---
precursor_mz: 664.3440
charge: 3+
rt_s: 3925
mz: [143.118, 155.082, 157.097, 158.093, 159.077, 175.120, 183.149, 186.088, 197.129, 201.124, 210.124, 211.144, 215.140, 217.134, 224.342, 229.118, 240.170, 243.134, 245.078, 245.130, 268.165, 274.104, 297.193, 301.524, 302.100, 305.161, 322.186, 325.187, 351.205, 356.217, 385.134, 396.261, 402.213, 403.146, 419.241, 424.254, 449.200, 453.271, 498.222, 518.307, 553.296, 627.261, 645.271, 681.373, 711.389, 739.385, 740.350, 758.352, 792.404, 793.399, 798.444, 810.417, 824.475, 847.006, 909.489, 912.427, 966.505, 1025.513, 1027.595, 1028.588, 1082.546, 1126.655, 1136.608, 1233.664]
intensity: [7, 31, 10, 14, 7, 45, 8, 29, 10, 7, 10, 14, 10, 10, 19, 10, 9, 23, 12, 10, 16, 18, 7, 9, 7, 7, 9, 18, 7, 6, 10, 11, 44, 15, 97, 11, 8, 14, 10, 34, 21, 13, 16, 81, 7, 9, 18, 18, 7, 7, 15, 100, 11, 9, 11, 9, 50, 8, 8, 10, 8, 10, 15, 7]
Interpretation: TGDELELPGLGVEYVPFR
ID confidence: confident, 99%
PTMs: none; Chemical formula: C91H139N21O29; Calculated monoisotopic mass: 1990.0048 Da; Precursor error: +2.7 ppm; Share of listed intensity explained: 84%; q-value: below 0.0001
Assigned peaks: 810.42 is y6; 419.24 is y3; 681.37 is y5; 966.51 is y8; 175.12 is y1; 402.21 is y3-17; 518.31 is y4; 155.08 is internal-PG; 243.13 is internal-EL; 553.30 is internal-PGLGVE; 274.10 is b3; 758.35 is b7; 740.35 is b7-18; 325.19 is internal-PGLG; 268.17 is internal-LPG; 645.27 is b6; 403.15 is b4; 1136.61 is y10; 211.14 is internal-LP; 453.27 is internal-LELP; 158.09 is y1-17; 627.26 is b6-18; 245.08 is internal-DE; 424.25 is internal-PGLGV; 909.49 is y7; 197.13 is internal-VP; 385.13 is b4-18; 217.13 is internal-PF-28; 157.10 is internal-GV; 229.12 is internal-VE; 215.14 is internal-EL-28; 210.12 is y3^2; 498.22 is b5-18; 245.13 is internal-PF; 912.43 is b9; 322.19 is y2; 183.15 is internal-LP-28; 1025.51 is b10; 1082.55 is b11; 793.40 is y6-17; 159.08 is b2; 792.40 is y6-18; 302.10 is internal-GDE; 1233.66 is y11; 305.16 is y2-17; 201.12 is internal-VE-28; 356.22 is internal-LEL

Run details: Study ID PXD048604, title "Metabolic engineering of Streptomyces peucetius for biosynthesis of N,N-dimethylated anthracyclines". Origin (species): Streptomyces peucetius subsp. caesius. Peptides were produced with trypsin as the protease. Mass spectrometer Q Exactive HF, fragmentation HCD.